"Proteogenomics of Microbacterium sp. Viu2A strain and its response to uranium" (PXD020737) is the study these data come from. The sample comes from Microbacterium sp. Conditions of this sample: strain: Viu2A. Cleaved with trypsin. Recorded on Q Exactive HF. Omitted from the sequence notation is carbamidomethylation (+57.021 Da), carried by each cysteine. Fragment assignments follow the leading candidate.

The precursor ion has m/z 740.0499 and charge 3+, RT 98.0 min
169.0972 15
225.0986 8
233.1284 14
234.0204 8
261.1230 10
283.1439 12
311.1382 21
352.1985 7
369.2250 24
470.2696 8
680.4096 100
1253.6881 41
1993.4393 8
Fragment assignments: 169.0972 = b2; 225.0986 = SH internal; 233.1284 = PY-CO internal; 261.1230 = PY internal; 283.1439 = YF-CO internal; 311.1382 = YF internal; 352.1985 = y3-NH3; 369.2250 = y3; 470.2696 = y4; 680.4096 = y6; 1253.6881 = y11
Match: APYFYVSHPSEFIPLTPPR
Estimated confidence: 90%
PTMs: none
Chemical formula: C108H152N24O27
Theoretical neutral mass: 2217.1259 Da
Error: +0.9 ppm
Intensity explained: 94%
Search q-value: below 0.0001
Neutral mass: 2217.128 Da
Stretches of unproven order: A1-P2, Y3-H8, P9-I13, P14-L15, P17-R19